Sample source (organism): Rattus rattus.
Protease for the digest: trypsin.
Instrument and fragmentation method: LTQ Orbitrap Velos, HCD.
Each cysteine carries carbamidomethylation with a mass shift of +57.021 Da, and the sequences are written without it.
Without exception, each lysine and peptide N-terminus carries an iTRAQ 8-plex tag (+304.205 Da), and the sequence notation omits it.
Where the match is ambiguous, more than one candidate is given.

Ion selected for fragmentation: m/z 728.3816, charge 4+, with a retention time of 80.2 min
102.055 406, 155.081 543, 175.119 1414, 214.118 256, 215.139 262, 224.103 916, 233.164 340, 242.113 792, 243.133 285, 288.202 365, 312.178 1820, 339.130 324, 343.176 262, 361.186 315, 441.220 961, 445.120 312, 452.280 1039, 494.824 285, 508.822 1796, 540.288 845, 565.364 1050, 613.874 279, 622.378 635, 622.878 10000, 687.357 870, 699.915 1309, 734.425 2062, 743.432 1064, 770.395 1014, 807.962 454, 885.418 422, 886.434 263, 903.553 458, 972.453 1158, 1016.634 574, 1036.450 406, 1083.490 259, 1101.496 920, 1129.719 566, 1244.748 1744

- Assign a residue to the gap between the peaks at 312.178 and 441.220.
  The gap is 129.042, which matches glutamate (E), residue mass 129.043.

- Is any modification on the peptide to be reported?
  Reportable modification: yes; oxidation on M17.

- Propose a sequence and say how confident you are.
  * ERISLLLDPGSFLESDM[+15.9949]FVEHR (confidence 0.99)

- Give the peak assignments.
  imm. E 102.06, int(PG) 155.08, y1 175.12, int(LE-CO) 215.14, int(PGS-H2O) 224.10, int(PGS) 242.11, int(LE) 243.13, y2 312.18, y3 441.22, b5++ 452.28, b6++ 508.82, y4 540.29, b7++ 565.36, b8-H2O++ 613.87, b8++ 622.88, y5 687.36, b10++ 699.92, b11-H2O++ 734.43, b11++ 743.43, y6-CH4SO 770.40, b12-H2O++ 807.96, y7-CH4SO 885.42, y7-CH4SO isotope 886.43, b5 903.55, y8-CH4SO 972.45, b6 1016.63, y8 1036.45, y9-CH4SO 1101.50, b7 1129.72, b8 1244.75

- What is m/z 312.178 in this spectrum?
  What appears at m/z 312.178 is y2, namely the last 2 residues (HR), charge 1+.

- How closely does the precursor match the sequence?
  The calculated m/z equals 728.3798; accordingly, the error equals +2.5 ppm.

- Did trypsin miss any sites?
  missed=1; after R2.

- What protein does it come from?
  Propionyl-CoA carboxylase beta chain, mitochondrial (Pccb, P07633, Rattus norvegicus), residues 70 to 91.